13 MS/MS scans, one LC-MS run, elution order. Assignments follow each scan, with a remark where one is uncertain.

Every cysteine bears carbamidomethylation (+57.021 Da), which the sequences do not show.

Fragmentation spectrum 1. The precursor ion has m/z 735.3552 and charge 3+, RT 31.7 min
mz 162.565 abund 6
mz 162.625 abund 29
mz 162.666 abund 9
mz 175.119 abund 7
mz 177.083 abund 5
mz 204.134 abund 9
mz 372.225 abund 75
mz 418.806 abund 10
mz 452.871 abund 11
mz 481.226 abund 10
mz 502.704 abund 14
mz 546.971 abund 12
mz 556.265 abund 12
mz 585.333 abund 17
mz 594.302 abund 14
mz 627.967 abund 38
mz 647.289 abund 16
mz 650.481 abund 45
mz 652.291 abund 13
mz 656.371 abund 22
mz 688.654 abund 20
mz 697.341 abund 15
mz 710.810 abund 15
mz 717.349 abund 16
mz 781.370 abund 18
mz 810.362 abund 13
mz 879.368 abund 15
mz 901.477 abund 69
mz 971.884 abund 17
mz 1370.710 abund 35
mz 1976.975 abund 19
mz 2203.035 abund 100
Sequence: MKS(+79.97)QPSHQLSVSSAAAAAPAGK - 50%; else MKSQPS(+79.97)HQLSVSSAAAAAPAGK - 35%
Assigned peaks for the first candidate:
| m/z | ion |
|---|---|
| 204.134 | y2 |
| 372.225 | y4 |
| 502.704 | b8(2+) |
| 585.333 | y7 |
| 652.291 | b11(2+) |
| 656.371 | y8 |
| 810.362 | b15(2+) |
| 901.477 | y11 |

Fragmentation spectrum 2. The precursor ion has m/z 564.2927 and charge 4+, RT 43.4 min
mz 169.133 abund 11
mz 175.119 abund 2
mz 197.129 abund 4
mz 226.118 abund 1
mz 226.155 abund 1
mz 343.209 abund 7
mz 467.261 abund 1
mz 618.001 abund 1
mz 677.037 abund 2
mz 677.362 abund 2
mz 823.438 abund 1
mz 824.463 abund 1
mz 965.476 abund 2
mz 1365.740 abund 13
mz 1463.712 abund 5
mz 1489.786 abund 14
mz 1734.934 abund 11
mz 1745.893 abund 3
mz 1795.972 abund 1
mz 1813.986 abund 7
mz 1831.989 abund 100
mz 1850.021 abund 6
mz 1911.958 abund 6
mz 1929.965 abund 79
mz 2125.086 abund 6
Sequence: GAPVPSGPKPFAARPTAAAS(+79.97)PAR - 85%
Modified residues: phosphorylation on S20
Assigned peaks:
| m/z | ion |
|---|---|
| 169.133 | int. PV-CO |
| 175.119 | y1 |
| 197.129 | int. PV |
| 226.118 | b3 |
| 226.155 | int. PK |
| 343.209 | y3 |
| 467.261 | int. PSGPK |
| 823.438 | y9-H3PO4 |
| 824.463 | y17-H3PO4(2+) |
| 1365.740 | y14-H3PO4 |
| 1463.712 | y14 |
| 1734.934 | y18-H3PO4 |
| 1745.893 | y17 |
| 1831.989 | y19-H3PO4 |
| 1911.958 | b20 |
| 1929.965 | y19 |

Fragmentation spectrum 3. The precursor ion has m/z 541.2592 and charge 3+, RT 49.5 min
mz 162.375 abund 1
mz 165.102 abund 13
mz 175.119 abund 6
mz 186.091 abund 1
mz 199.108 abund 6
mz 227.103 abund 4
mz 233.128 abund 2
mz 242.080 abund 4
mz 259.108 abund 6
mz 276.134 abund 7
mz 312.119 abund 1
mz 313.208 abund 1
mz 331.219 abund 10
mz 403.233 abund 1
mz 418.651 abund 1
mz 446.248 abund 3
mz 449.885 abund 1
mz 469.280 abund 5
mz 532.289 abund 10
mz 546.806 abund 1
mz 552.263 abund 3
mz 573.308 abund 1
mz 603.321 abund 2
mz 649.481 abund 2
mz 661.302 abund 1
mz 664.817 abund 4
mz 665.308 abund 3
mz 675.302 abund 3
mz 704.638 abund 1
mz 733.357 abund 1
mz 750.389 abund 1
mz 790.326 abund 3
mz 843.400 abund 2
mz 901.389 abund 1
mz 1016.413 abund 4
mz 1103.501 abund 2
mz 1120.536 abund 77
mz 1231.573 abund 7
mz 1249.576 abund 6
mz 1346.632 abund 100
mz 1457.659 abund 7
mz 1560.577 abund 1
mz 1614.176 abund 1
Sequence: FQPEPYGLEDDRR - 99%
Modified residues: none
Assigned peaks:
| m/z | ion |
|---|---|
| 175.119 | y1 |
| 199.108 | int. PE-CO |
| 227.103 | int. PE |
| 259.108 | b2-NH3 |
| 276.134 | b2 |
| 313.208 | y2-H2O |
| 331.219 | y2 |
| 446.248 | y3 |
| 552.263 | y9-NH3(2+) |
| 664.817 | y11-H2O(2+) |
| 665.308 | y11-NH3(2+) |
| 675.302 | int. PYGLED |
| 843.400 | y7-NH3 |
| 1103.501 | y9-NH3 |
| 1120.536 | y9 |
| 1231.573 | y10-H2O |
| 1249.576 | y10 |
| 1346.632 | y11 |
| 1457.659 | y12-NH3 |

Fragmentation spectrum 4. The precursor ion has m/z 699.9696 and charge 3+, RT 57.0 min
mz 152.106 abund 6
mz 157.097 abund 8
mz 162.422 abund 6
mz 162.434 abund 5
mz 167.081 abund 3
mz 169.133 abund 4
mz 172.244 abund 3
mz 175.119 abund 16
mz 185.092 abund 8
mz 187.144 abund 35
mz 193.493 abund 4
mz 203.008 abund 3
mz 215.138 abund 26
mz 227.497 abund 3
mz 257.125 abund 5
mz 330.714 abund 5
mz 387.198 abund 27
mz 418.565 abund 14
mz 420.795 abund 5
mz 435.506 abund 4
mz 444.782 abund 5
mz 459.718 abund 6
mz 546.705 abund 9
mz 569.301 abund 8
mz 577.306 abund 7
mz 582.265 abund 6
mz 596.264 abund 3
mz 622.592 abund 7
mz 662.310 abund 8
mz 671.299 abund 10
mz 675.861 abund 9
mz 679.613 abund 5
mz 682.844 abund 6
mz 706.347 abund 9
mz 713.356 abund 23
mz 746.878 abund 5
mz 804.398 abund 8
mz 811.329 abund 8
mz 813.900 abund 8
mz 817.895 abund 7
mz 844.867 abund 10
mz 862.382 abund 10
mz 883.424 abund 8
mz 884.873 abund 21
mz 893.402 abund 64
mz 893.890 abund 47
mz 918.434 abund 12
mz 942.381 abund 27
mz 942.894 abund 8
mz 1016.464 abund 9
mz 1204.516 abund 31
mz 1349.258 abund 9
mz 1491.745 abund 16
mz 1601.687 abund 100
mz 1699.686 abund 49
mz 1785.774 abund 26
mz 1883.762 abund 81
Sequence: LTPSPYHGMSSEGSLS(+79.97)PDR - 95%
Modified residues: phosphorylation on S16
Assigned peaks:
| m/z | ion |
|---|---|
| 157.097 | int. PS-CO |
| 167.081 | int. PS-H2O |
| 175.119 | y1 |
| 185.092 | int. PS |
| 187.144 | a2 |
| 215.138 | b2 |
| 387.198 | y3 |
| 569.301 | y5-H3PO4 |
| 582.265 | int. PSPYH |
| 671.299 | y13-H3PO4(2+) |
| 713.356 | y7-H3PO4 |
| 811.329 | y7 |
| 844.867 | y16-H3PO4(2+) |
| 893.402 | y17-H3PO4(2+) |
| 942.381 | y17(2+) |
| 1016.464 | y10-H3PO4 |
| 1204.516 | y12-H3PO4 |
| 1601.687 | y15-H3PO4 |
| 1699.686 | y15 |
| 1785.774 | y17-H3PO4 |
| 1883.762 | y17 |

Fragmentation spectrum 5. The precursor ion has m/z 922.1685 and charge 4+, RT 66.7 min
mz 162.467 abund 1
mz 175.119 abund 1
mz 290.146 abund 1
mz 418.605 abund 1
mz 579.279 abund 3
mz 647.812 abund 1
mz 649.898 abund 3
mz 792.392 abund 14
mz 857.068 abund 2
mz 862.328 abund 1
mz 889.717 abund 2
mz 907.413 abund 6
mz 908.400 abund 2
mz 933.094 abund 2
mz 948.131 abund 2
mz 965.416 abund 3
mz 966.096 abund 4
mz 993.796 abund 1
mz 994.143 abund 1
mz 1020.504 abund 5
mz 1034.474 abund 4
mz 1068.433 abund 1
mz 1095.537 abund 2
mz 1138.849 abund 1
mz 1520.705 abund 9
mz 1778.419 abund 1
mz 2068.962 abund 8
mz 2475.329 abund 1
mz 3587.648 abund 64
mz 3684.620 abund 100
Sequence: GSYSSQHSHLGSEFRPLQS(+79.97)PEHHIDPIYEDR - 55%; else GSYS(+79.97)SQHSHLGSEFRPLQSPEHHIDPIYEDR - 5%; else GS(+79.97)YSSQHSHLGSEFRPLQSPEHHIDPIYEDR - 5%; else GSYSS(+79.97)QHSHLGSEFRPLQSPEHHIDPIYEDR - 5%
Assigned peaks for the first candidate:
| m/z | ion |
|---|---|
| 175.119 | y1 |
| 290.146 | y2 |
| 579.279 | y9(2+) |
| 647.812 | y10(2+) |
| 792.392 | y6 |
| 907.413 | y7 |
| 908.400 | y14(2+) |
| 965.416 | b25(3+) |
| 1020.504 | y8 |
| 1034.474 | b19-H3PO4(2+) |
| 1520.705 | y12 |

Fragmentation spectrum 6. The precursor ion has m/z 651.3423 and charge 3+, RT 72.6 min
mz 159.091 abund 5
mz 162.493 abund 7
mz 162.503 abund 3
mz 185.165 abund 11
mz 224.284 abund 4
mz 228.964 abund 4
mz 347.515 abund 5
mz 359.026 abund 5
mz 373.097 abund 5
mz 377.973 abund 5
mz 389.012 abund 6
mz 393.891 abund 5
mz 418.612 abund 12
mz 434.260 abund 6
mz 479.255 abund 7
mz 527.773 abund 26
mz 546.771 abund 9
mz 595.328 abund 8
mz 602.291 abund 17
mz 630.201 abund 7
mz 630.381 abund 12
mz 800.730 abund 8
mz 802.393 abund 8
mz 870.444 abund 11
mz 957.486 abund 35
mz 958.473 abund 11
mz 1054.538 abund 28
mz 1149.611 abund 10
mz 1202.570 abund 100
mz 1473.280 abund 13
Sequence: LVQDKQWPPDDPVSLSK - 90%
Modified residues: none
Assigned peaks:
| m/z | ion |
|---|---|
| 159.091 | W immonium |
| 185.165 | a2 |
| 434.260 | y4 |
| 527.773 | y10(2+) |
| 630.381 | y6 |
| 957.486 | y9 |
| 1054.538 | y10 |

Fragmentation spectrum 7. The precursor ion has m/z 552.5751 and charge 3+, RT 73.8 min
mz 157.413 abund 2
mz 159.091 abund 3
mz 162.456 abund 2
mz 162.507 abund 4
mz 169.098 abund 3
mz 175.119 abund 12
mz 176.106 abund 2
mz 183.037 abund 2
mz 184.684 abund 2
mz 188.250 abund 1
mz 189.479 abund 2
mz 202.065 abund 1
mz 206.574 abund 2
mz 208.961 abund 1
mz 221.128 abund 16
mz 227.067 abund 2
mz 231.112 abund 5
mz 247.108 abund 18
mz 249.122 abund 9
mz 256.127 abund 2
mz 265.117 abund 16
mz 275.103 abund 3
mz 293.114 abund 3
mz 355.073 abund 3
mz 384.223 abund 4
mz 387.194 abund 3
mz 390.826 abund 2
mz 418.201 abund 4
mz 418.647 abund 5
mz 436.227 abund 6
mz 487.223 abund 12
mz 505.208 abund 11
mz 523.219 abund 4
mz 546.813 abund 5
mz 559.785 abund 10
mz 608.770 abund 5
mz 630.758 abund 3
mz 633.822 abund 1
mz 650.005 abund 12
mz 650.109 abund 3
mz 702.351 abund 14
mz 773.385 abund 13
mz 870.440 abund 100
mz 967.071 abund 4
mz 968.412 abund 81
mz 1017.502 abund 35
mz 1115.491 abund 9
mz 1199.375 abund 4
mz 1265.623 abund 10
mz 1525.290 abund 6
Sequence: EYFTFPASKS(+79.97)QDR - 85%; else EYFTFPAS(+79.97)KSQDR - 10%
Modified residues: phosphorylation on S10
Assigned peaks for the first candidate:
| m/z | ion |
|---|---|
| 169.098 | int. PA |
| 175.119 | y1 |
| 221.128 | int. FT-CO |
| 231.112 | int. FT-H2O |
| 249.122 | int. FT |
| 256.127 | int. PAS |
| 265.117 | a2 |
| 275.103 | b2-H2O |
| 293.114 | b2 |
| 384.223 | int. PASK |
| 387.194 | y7-H3PO4(2+) |
| 418.201 | y3 |
| 487.223 | y4-H3PO4 |
| 523.219 | b4-H2O |
| 559.785 | y10-H3PO4(2+) |
| 608.770 | y10(2+) |
| 702.351 | y6-H3PO4 |
| 773.385 | y7-H3PO4 |
| 870.440 | y8-H3PO4 |
| 968.412 | y8 |
| 1017.502 | y9-H3PO4 |
| 1115.491 | y9 |
| 1265.623 | y11-H3PO4 |

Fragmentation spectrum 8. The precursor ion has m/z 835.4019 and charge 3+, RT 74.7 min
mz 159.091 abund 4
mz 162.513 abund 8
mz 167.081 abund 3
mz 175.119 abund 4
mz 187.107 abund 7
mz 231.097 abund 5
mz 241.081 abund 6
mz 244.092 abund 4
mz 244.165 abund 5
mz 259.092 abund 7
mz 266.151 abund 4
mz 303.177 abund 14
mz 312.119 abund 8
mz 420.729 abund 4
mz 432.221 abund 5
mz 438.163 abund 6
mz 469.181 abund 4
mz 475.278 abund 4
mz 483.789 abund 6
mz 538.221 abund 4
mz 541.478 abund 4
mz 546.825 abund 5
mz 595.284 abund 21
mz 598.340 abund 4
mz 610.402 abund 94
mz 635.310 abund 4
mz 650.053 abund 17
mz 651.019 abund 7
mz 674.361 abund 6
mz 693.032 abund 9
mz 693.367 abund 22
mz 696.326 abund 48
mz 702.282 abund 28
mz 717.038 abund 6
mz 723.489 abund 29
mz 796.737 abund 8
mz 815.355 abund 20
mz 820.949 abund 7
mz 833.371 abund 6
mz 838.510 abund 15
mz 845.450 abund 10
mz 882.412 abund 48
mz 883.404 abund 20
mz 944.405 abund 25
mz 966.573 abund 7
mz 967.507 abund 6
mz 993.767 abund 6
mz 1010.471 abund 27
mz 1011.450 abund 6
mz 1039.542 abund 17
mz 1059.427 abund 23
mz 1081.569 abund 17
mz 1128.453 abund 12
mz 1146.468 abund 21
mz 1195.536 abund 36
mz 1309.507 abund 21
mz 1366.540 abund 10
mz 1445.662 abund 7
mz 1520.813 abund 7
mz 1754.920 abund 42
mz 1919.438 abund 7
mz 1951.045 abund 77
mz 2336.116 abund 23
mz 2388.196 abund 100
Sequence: EEAGS(+79.97)PVDSKTELDQDLPLRPK - 90%
Modified residues: phosphorylation on S5
Assigned peaks:
| m/z | ion |
|---|---|
| 231.097 | a2 |
| 241.081 | b2-H2O |
| 244.165 | y2 |
| 259.092 | b2 |
| 312.119 | b3-H2O |
| 475.278 | y8-NH3(2+) |
| 483.789 | y8(2+) |
| 610.402 | y5 |
| 723.489 | y6 |
| 838.510 | y7 |
| 966.573 | y8 |
| 967.507 | y17-NH3(2+) |
| 1754.920 | y15 |
| 1951.045 | y17 |

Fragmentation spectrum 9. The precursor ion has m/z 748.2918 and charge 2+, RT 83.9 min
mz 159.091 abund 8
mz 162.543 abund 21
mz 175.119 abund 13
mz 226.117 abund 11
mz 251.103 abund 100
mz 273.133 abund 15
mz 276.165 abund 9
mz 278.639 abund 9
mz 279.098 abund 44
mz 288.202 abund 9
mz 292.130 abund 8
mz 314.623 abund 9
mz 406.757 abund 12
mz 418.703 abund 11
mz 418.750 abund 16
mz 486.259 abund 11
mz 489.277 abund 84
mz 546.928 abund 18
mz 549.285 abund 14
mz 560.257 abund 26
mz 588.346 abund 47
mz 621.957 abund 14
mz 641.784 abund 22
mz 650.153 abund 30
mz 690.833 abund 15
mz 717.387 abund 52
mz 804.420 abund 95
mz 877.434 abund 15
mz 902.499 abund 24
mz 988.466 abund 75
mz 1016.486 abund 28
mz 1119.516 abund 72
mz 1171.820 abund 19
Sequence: DYMS(+79.97)DSEVSNIR - 99%
Modified residues: phosphorylation on S4
Assigned peaks:
| m/z | ion |
|---|---|
| 175.119 | y1 |
| 251.103 | a2 |
| 279.098 | b2 |
| 288.202 | y2 |
| 489.277 | y4 |
| 560.257 | y10-H3PO4(2+) |
| 588.346 | y5 |
| 641.784 | y11-H3PO4(2+) |
| 717.387 | y6 |
| 804.420 | y7 |
| 988.466 | y9-H3PO4 |
| 1119.516 | y10-H3PO4 |

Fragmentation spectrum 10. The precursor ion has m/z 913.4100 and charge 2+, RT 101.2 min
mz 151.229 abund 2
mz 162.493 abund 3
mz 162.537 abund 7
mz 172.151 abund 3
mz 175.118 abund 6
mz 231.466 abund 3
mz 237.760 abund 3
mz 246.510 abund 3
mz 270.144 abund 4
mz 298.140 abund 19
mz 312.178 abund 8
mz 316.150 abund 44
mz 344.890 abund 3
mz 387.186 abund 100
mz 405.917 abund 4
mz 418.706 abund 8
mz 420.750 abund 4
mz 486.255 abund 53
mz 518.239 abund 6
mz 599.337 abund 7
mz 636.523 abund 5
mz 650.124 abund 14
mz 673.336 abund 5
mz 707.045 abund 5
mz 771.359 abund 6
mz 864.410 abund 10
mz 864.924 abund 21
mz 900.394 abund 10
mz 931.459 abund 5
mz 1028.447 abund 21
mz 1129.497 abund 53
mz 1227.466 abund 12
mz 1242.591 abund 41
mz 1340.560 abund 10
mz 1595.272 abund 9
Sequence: (+42.01)-SSVAVLTQES(+79.97)FNEHR - 99%
Modified residues: acetylation on the N-terminus and phosphorylation on S10
Assigned peaks:
| m/z | ion |
|---|---|
| 175.118 | y1 |
| 298.140 | b3-H2O |
| 312.178 | y2 |
| 316.150 | b3 |
| 387.186 | b4 |
| 486.255 | b5 |
| 599.337 | b6 |
| 771.359 | y6-H3PO4 |
| 864.410 | precursor-H3PO4(2+) |
| 900.394 | y7-H3PO4 |
| 1028.447 | y8-H3PO4 |
| 1129.497 | y9-H3PO4 |
| 1227.466 | y9 |
| 1242.591 | y10-H3PO4 |
| 1340.560 | y10 |

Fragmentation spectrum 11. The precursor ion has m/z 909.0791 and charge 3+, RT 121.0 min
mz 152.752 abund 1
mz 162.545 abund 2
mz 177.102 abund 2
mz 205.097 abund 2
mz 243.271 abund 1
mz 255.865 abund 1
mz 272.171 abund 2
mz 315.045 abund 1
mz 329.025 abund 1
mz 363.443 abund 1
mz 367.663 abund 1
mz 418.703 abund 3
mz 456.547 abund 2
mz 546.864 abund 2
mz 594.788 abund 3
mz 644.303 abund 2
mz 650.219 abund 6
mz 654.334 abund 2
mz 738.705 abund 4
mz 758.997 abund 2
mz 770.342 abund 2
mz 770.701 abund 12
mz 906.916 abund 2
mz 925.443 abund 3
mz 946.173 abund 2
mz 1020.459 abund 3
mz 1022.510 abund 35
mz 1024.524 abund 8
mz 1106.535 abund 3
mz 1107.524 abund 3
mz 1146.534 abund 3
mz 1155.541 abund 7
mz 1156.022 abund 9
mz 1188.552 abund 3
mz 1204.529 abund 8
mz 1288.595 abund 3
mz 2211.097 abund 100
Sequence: GFIPPSLTSSTLAS(+79.97)PS(+79.97)PPSSGHSTPR - 60%; else GFIPPS(+79.97)LTSSTLASPS(+79.97)PPSSGHSTPR - 5%
Assigned peaks for the first candidate:
| m/z | ion |
|---|---|
| 177.102 | a2 |
| 205.097 | b2 |
| 272.171 | y2 |
| 594.788 | y12-H3PO4(2+) |
| 654.334 | y6 |
| 770.342 | y15-H3PO4(2+) |
| 925.443 | y9 |
| 1022.510 | y10 |
| 1155.541 | y23-H3PO4(2+) |
| 1156.022 | y22(2+) |
| 1204.529 | y23(2+) |

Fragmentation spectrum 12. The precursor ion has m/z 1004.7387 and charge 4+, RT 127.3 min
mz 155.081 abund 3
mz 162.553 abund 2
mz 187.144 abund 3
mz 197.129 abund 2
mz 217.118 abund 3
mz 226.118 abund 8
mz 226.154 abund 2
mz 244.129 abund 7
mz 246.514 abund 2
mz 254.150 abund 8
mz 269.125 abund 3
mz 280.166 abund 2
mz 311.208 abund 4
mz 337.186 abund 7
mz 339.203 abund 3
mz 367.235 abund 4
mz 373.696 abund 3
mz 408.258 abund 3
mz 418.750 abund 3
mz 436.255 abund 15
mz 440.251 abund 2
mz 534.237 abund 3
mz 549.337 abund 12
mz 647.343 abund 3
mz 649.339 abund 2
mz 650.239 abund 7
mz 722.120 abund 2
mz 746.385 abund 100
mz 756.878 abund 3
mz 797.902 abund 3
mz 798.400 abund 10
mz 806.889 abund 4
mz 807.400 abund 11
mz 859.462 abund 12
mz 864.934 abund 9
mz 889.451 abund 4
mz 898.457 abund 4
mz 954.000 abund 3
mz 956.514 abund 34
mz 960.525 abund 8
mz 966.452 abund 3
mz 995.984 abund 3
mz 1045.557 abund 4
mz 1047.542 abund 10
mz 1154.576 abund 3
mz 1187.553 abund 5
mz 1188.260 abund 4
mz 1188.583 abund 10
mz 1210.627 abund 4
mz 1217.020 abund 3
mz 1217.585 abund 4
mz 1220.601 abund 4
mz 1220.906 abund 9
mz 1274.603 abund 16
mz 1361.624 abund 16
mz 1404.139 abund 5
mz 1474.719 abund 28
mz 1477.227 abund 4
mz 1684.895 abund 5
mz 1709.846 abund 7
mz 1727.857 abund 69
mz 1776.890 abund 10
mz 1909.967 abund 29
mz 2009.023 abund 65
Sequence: AATITGTLSRIS(+79.97)LNDEEEEKGPEGLNYSTLPGNIMSK - 30%; else AATITGTLS(+79.97)RISLNDEEEEKGPEGLNYSTLPGNIMSK - 25%; else AATITGT(+79.97)LSRISLNDEEEEKGPEGLNYSTLPGNIMSK - 15%; else AATIT(+79.97)GTLSRISLNDEEEEKGPEGLNYSTLPGNIMSK - 10%
Assigned peaks for the first candidate:
| m/z | ion |
|---|---|
| 217.118 | y2-NH3 |
| 226.118 | b3-H2O |
| 244.129 | b3 |
| 269.125 | int. PGN |
| 339.203 | b4-H2O |
| 373.696 | y7(2+) |
| 440.251 | b5-H2O |
| 649.339 | y6 |
| 746.385 | y7 |
| 797.902 | b15(2+) |
| 859.462 | y8 |
| 889.451 | y17(2+) |
| 960.525 | y9 |
| 1047.542 | y10 |
| 1210.627 | y11 |

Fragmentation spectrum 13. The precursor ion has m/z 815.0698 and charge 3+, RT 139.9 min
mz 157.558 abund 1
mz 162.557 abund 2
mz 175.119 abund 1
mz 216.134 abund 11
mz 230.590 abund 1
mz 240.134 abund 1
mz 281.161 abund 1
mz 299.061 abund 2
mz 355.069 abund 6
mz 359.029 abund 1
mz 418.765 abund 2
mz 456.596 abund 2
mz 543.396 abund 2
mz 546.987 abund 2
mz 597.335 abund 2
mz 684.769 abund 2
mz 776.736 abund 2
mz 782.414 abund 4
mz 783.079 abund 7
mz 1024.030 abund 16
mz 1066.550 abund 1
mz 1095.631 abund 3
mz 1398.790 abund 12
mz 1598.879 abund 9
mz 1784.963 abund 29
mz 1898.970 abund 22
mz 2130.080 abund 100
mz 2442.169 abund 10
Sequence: SKT(+79.97)FDWAEFRPIAQALAQQR - 80%; else S(+79.97)KTFDWAEFRPIAQALAQQR - 10%
Assigned peaks for the first candidate:
| m/z | ion |
|---|---|
| 175.119 | y1 |
| 216.134 | b2 |
| 782.414 | precursor-H3PO4(3+) |
| 1024.030 | y17(2+) |
| 1095.631 | y10 |
| 1398.790 | y12 |
| 1598.879 | y14 |
| 1784.963 | y15 |
| 2130.080 | y18-H3PO4 |

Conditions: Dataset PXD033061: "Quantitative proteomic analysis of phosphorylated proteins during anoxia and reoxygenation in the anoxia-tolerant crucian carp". Derived from Carassius carassius. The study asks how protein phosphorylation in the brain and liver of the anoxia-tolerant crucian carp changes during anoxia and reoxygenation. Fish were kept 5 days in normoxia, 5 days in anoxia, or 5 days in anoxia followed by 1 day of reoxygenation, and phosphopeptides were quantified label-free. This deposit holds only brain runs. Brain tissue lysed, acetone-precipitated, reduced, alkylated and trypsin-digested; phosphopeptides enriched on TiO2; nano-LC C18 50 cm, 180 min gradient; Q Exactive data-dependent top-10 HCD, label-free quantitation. The sample: material: brain; extract: phosphopeptides (TiO2 enrichment). Digestion protease: trypsin. For these measurements the instrument was Q Exactive.